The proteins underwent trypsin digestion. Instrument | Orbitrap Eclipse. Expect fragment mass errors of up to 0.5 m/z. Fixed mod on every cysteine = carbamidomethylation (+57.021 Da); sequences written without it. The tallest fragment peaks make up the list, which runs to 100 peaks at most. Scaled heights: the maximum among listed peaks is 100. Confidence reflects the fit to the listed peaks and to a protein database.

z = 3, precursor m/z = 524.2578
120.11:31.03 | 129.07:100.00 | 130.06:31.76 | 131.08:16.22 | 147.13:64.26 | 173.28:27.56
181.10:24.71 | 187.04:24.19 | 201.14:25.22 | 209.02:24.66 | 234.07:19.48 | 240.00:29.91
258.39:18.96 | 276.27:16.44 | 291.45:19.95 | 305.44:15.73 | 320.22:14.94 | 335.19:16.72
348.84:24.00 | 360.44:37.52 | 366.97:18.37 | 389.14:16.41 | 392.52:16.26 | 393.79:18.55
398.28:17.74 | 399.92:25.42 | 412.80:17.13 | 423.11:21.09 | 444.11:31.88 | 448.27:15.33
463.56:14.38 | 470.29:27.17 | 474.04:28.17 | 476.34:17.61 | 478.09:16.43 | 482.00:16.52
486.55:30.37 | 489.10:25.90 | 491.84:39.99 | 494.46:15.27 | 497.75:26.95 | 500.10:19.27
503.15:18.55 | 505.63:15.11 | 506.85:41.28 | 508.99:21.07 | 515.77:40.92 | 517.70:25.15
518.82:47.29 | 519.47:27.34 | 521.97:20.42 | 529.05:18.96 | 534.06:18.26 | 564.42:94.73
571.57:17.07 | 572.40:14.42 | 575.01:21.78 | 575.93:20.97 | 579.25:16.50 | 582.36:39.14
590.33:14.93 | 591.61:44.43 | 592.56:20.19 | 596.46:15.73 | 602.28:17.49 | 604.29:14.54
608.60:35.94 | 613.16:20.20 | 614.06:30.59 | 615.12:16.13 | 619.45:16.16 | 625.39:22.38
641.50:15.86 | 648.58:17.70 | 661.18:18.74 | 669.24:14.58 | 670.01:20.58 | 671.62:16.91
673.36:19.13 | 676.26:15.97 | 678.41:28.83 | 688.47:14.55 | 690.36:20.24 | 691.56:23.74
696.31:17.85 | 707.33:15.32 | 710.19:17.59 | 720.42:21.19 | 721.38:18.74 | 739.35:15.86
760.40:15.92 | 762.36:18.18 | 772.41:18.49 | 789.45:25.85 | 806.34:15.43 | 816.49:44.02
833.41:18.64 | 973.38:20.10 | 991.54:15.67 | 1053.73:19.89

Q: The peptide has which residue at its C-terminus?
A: Lysine (K).

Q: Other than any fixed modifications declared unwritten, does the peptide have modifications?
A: No reportable modification.

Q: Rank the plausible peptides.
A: {"SKEVHDLEDELEK": "99%"}

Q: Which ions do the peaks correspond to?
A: 147.13 -> y1, 276.27 -> y2, 389.14 -> y3, 762.36 -> y6, 564.42 -> y9^2+, 614.06 -> y10^2+, 173.28 -> b3^2+, 444.11 -> b4, 696.31 -> b6, 348.84 -> b6^2+, 591.61 -> b10^2+, 648.58 -> b11^2+, 129.07 -> y1-18, 678.41 -> y11^2+ or b6-18

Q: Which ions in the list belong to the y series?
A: y1, y2, y3, y6, y9 and y10.

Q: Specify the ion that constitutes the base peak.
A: The ion y1-18 accounts for m/z 129.07: the last residue (K), charge 1+ after loss of water.

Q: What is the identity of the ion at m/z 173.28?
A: What appears at m/z 173.28 is b3^2+, namely the first 3 residues (SKE), charge 2+.

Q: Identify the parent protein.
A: Uncharacterized protein (TGME49_223750, S8EU13), residues 513 to 525.